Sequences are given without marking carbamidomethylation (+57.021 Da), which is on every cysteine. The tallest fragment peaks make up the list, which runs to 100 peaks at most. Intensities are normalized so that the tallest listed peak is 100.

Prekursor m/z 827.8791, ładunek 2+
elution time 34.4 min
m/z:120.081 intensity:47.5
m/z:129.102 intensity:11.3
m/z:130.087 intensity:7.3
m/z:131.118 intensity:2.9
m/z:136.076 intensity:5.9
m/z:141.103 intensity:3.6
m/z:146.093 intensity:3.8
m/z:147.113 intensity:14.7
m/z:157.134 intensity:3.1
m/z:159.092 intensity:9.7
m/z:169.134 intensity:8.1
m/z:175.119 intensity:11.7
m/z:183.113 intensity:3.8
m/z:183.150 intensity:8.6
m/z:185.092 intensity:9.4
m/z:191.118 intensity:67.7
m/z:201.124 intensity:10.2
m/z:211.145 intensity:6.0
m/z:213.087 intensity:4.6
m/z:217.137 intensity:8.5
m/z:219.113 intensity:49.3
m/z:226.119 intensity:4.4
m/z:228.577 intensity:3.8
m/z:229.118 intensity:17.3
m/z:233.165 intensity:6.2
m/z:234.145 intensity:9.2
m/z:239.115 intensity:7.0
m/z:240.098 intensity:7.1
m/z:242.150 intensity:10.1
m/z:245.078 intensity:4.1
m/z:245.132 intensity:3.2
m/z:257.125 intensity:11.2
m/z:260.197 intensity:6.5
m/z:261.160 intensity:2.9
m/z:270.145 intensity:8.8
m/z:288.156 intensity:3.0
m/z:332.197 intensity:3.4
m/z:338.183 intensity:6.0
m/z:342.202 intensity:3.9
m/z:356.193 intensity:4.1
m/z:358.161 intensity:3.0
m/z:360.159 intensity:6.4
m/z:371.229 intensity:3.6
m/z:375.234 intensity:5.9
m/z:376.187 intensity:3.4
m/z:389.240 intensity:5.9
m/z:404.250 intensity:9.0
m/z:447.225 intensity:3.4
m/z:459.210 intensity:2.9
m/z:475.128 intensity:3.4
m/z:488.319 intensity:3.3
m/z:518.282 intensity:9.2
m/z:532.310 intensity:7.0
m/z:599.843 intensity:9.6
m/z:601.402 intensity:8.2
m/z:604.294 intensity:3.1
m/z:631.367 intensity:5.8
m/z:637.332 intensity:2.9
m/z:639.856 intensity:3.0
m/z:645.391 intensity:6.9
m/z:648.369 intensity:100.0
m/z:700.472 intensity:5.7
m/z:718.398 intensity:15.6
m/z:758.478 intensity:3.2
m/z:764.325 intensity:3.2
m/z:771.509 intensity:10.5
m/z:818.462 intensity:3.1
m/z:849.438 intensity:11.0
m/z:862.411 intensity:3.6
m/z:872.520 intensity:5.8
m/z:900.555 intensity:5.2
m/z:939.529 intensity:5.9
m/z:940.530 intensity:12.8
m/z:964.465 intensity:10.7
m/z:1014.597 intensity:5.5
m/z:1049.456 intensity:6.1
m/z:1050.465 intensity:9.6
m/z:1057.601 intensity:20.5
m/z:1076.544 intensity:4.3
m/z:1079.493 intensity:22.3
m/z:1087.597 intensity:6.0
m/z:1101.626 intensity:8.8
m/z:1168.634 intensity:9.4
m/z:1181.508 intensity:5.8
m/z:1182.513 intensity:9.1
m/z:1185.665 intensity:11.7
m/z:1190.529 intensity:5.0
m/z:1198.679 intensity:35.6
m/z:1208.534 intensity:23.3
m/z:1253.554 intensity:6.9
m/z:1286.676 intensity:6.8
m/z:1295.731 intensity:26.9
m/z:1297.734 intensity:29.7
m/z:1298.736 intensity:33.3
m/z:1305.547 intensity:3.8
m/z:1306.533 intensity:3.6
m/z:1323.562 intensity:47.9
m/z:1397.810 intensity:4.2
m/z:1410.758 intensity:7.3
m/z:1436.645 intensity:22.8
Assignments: y1+ +K at 147.11; y2+ +I at 260.20; y3+ +E at 389.24; y4+ +E at 518.28; y5+ +L at 631.37; y6+ +S at 718.40; y7+ +M at 849.44; y8+ +D at 964.47; y9+ +D at 1079.49; y10+ +E at 1208.53; y11+ +D at 1323.56; y12+ +L at 1436.65; b2+ +AF at 219.11; b3+ +L at 332.20; b4+ +D at 447.23; y1-H2O+ at 129.10; y1-NH3+ at 130.09; y3-H2O+ at 371.23; y10-H2O+ at 1190.53; y11-H2O+ at 1305.55; y11-NH3+ at 1306.53; a2+ at 191.12; LDE internal at 358.16; FLD internal at 376.19; SLEE internal at 459.21; DEDD internal at 475.13; imm. F at 120.08
Hits: {"AFLDEDDMSLEEIK": "almost certain"}
From protein: Ankyrin repeat and LEM domain-containing protein 2 (ANKLE2, Q86XL3)
Location: 639-652
Taxon: Homo sapiens
Likely co-fragmented peptide: LMDPPSNEAVLLSIR/2 at m/z 827.94, with y1+ at 175.12; b2+ at 245.13; b3+ at 360.16; y3+ at 375.23; y4+ at 488.32; y5+ at 601.40; y6+ at 700.47; y7+ at 771.51; y8+ at 900.56; y9+ at 1014.60; y10+ at 1101.63; y11+ at 1198.68; y12+ at 1295.73; y13+ at 1410.76

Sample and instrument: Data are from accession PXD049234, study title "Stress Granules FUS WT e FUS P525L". The biological source of the sample is Homo sapiens. Proteins were digested with trypsin. Acquisition details: instrument Orbitrap Exploris 480, fragmentation HCD.